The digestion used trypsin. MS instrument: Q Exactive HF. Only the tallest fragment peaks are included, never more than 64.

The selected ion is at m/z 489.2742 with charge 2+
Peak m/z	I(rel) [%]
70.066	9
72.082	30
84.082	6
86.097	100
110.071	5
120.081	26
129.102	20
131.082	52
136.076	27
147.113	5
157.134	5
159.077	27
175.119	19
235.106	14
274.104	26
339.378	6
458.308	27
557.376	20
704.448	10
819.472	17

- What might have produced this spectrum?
  * SADFVVLAR: secure, 99%

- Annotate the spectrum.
  72.08: imm. V | 86.10: imm. L/I | 120.08: imm. F | 131.08: a2 | 159.08: b2 | 175.12: y1 | 274.10: b3 | 458.31: y4 | 557.38: y5 | 704.45: y6 | 819.47: y7

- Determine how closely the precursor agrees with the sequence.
  The computed m/z is 489.2744; the error is therefore -0.3 ppm.

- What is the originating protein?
  Amidohydrolase (NMQ05_05875, A0ACD4B9T7, Microbacterium maritypicum), residues 511 to 519 (shared; other genes: 2).

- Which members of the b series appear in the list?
  b2 and b3.